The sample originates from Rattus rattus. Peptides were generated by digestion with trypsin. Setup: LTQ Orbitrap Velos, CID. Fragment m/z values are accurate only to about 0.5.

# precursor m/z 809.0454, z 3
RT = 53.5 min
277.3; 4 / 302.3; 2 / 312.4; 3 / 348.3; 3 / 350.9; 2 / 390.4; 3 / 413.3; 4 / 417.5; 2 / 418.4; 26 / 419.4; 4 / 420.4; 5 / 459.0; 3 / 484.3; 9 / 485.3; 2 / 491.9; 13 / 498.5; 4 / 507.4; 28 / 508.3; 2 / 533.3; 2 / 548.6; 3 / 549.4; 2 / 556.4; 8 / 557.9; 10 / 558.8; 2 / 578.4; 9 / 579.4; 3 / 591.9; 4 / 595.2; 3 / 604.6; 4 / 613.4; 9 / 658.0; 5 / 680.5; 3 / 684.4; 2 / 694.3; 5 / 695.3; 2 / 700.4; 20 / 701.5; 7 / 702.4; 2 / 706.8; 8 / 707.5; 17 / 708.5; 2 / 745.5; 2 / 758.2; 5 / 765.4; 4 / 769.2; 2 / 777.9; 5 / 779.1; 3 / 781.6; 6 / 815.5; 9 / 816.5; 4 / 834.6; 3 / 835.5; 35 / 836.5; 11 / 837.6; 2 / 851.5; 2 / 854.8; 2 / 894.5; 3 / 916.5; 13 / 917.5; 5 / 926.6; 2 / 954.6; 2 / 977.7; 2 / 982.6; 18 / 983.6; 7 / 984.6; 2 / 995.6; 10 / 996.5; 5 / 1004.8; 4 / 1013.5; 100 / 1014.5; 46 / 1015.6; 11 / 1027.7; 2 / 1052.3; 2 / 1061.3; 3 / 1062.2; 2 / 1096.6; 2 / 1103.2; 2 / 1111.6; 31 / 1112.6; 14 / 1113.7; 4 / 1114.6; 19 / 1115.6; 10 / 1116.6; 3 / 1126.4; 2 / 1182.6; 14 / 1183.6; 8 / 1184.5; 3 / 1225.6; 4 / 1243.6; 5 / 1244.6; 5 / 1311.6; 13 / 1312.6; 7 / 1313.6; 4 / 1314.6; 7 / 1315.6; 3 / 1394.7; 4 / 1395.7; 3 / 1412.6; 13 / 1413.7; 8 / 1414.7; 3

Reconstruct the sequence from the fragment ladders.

With a charge of 3+, the precursor at m/z 809.0454 amounts to 2424.114 Da as a neutral molecule.

y series, C-terminal residue first, counted from water plus a proton (19.018):
y2 312.4: +293.4 = perhaps H + R (order unknown)
y3 413.3: +100.9 = T
y4 484.3: +71.0 = A
y5 613.4: +129.1 = E
y6 700.4: +87.0 = S
y7 815.5: +115.1 = D
y8 916.5: +101.0 = T
y9 1013.5: +97.0 = P
y10 1114.6: +101.1 = T
y11 1243.6: +129.0 = E
y12 1314.6: +71.0 = A
Subtracting the last y ion from MH+: 1110.5 = residues not identified by this step

Reading from the N-terminal end, the b series starts at a proton (1.007):
b1 418.4: +417.4 = L/I with the terminal +304.21
b2 578.4: +160.0 = C(+57.02)
b3 707.5: +129.1 = E
b4 835.5: +128.0 = Q
b5 982.6: +147.1 = F
b6 1111.6: +129.0 = E
b7 1182.6: +71.0 = A
b8 1311.6: +129.0 = E
b9 1412.6: +101.0 = T

Together the steps give (+304.21)-LC(+57.02)EQFEAETPTDSEAT[293.4 Da], with each open stretch written as its mass. Each L may be isoleucine.

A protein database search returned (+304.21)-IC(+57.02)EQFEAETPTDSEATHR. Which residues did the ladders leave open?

293.4: HR, 293.160 by calculation
The peptide's calculated mass is 2424.117 Da.

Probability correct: 99%
Labelled peaks:
ion	m/z
y(2)	312.4
a(1)	390.4
y(3)	413.3
b(1)	418.4
b(1) iso1	419.4
y(4)	484.3
y(4) iso1	485.3
b(5)²⁺	491.9
y(9)²⁺	507.4
y(10)²⁺	557.9
b(2)	578.4
b(2) iso1	579.4
y(5)	613.4
y(12)²⁺	658.0
y(6)	700.4
y(6) iso1	701.5
b(9)²⁺	706.8
b(3)	707.5
b(3) iso1	708.5
y(7)	815.5
y(7) iso1	816.5
b(4)	835.5
b(4) iso1	836.5
y(8)	916.5
y(8) iso1	917.5
b(5)	982.6
b(5) iso1	983.6
y(17)-H2O²⁺ or y(9)-H2O	995.6
y(9)	1013.5
y(9) iso1	1014.5
b(6)	1111.6
b(6) iso1	1112.6
y(10)	1114.6
y(10) iso1	1115.6
b(7)	1182.6
b(7) iso1	1183.6
y(11)-H2O	1225.6
y(11)	1243.6
y(11) iso1	1244.6
b(8)	1311.6
b(8) iso1	1312.6
y(12)	1314.6
y(12) iso1	1315.6
b(9)	1412.6
b(9) iso1	1413.7